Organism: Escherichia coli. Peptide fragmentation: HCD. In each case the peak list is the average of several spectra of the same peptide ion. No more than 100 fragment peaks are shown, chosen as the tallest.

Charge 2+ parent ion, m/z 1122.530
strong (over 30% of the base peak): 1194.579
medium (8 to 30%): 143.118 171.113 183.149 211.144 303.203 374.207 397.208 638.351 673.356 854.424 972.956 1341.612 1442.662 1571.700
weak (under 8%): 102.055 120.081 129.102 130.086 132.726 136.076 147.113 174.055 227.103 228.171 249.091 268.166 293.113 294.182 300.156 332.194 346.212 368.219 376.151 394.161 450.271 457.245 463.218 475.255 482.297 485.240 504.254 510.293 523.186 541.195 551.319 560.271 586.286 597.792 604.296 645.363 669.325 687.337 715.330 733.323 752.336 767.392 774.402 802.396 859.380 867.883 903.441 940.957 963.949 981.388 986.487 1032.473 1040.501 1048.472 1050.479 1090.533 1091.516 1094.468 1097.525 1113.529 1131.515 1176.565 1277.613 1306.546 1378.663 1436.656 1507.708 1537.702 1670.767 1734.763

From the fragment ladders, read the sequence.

The precursor, m/z 1122.530 with charge state 2+, has neutral mass 2243.045 Da.

y series (read from the C-terminus; start 19.018, water plus a proton):
y1 147.113: +128.095 = K
y? 303.203: +156.090 = possibly R, or G + V
y? 450.271: +147.068 = F
y? 551.319: +101.048 = T
y? 638.351: +87.032 = S
y? 767.392: +129.041 = E
y? 854.424: +87.032 = S
y? 1040.501: +186.077 = W
y? 1097.525: +57.024 = G
y? 1194.579: +97.054 = P
y? 1341.612: +147.033 = M(+15.99)
y? 1442.662: +101.050 = T
y? 1571.700: +129.038 = E
y? 1734.763: +163.063 = Y
Difference between MH+ and the last y ion: 509.29 = a stretch that the mass alone does not identify

b series (read from the N-terminus; start 1.007, a proton):
b2 171.113: +170.106 = possibly A + V, or G + L/I
b3 300.156: +129.043 = E
b4 397.208: +97.052 = P
b5 510.293: +113.085 = L/I
b6 673.356: +163.063 = Y
b7 802.396: +129.040 = E
b8 903.441: +101.045 = T
b9 1050.479: +147.038 = M(+15.99)

From these steps alone: [gap 170.106]EPLYETM[Oxidation]PGWSESTF[gap 156.090]K. Each L may be isoleucine.

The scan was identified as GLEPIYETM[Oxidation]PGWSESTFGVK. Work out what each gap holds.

170.106 Da is GL, whose residues add up to 170.106.
156.090 Da is GV, whose residues add up to 156.090.
Its calculated mass is 2243.046 Da, and the precursor gives 2243.045.

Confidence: 0.99
Peak annotations: 147.11 y1, 303.20 y3, 450.27 y4, 551.32 y5, 638.35 y6, 767.39 y7, 854.42 y8, 1040.50 y9, 1097.53 y10, 1194.58 y11, 597.79 y11++, 1341.61 y12, 1442.66 y13, 1571.70 y14, 1734.76 y15, 867.88 y15++, 972.96 y17++, 171.11 b2, 300.16 b3, 397.21 b4, 510.29 b5, 673.36 b6, 802.40 b7, 903.44 b8, 1050.48 b9, 129.10 y1-H2O, 130.09 y1-NH3, 228.17 y2-H2O, 1176.57 y11-H2O, 1277.61 y12-CH4SO, 1378.66 y13-CH4SO, 1507.71 y14-CH4SO, 1670.77 y15-CH4SO, 859.38 y15-NH3++, 940.96 y17-CH4SO++, 963.95 y17-H2O++, 986.49 b9-CH4SO, 1032.47 b9-H2O, 143.12 a2, 482.30 a5, 645.36 a6, 774.40 a7, 1090.53 precursor-CH4SO++, 1113.53 precursor-H2O++, 183.15 internal PI-CO, 211.14 internal PI, 227.10 internal EP, 249.09 internal TM[Oxidation], 293.11 internal YE, 374.21 internal PIY, 376.15 internal YET-H2O, 394.16 internal YET, 541.20 internal YETM[Oxidation], 604.30 internal PIYET, 102.06 imm. E, 120.08 imm. F, 136.08 imm. Y